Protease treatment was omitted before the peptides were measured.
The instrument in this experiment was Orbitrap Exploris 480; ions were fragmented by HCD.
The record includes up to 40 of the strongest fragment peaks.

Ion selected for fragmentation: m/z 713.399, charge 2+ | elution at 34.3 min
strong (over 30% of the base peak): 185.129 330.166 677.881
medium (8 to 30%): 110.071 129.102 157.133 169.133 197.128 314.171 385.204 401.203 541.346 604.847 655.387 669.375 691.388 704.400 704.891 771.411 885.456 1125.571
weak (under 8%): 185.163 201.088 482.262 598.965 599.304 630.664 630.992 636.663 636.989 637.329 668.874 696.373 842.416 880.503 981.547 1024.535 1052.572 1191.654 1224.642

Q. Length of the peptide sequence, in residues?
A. The peptide has 13 residues.

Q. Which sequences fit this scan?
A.
#1 IAVTRNPQTARQA (0.99)

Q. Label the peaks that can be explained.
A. 157.133: a(2) | 185.129: b(2) | 201.088: y(2)-17 | 541.346: b(5) | 604.847: b(11)^2+ | 655.387: b(6) | 668.874: b(12)^2+ | 669.375: b(12)^2+ M+1 | 704.400: precursor-18^2+ | 704.891: precursor-17^2+ | 771.411: y(7) | 880.503: b(8) | 885.456: y(8) | 981.547: b(9) | 1024.535: y(9)-17 | 1125.571: y(10)-17 | 1191.654: b(11)-17 | 1224.642: y(11)-17

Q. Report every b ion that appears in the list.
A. b2, b5, b6, b8, b9, b11 and b12.

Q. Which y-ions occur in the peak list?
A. y7 and y8.